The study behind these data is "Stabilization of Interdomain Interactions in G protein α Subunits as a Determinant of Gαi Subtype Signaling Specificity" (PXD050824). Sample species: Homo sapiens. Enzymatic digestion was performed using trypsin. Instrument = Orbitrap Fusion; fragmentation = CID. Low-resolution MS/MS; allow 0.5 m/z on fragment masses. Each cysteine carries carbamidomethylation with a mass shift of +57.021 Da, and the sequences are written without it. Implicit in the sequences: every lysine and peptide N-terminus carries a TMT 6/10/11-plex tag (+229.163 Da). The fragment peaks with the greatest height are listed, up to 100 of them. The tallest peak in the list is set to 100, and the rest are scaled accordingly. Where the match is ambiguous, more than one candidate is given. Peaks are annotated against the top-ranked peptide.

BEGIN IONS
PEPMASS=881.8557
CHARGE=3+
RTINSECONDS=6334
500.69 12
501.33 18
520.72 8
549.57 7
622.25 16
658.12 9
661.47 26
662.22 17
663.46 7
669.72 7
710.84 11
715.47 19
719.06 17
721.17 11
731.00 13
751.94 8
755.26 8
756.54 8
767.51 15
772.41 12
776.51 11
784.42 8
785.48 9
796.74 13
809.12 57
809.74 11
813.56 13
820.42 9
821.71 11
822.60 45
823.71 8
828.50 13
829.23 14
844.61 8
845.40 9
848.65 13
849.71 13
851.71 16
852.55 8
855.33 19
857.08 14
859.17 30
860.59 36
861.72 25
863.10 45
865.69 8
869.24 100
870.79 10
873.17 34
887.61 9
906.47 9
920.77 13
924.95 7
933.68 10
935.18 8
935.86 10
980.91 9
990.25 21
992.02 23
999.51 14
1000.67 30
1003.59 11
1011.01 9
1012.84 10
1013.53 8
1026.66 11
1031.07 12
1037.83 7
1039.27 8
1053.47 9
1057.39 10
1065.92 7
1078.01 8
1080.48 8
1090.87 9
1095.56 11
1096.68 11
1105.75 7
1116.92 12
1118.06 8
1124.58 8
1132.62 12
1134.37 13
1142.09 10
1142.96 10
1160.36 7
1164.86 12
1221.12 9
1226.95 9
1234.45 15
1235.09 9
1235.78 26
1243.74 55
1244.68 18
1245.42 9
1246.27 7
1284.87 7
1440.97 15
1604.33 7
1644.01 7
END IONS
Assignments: 822.60 = b11^2, 1000.67 = y5, 992.02 = y12^2, 715.47 = b9^2, 1440.97 = y9, 1132.62 = b6, 721.17 = y9^2, 1142.09 = y15^2, 887.61 = y4, 935.18 = y11^2, 1644.01 = b11
Possible peptides:
  MEGDLKAPEVDIKGPK	99%
Mods: only the fixed ones | Elemental formula: C107[13C]16H207N23[15N]4O33S | Calculated monoisotopic mass: 2642.5488 Da | Matched intensity: 13% | Protein: Neuroblast differentiation-associated protein AHNAK (AHNAK, Q09666) | Taxon: Homo sapiens | Neutral mass: 2642.545 Da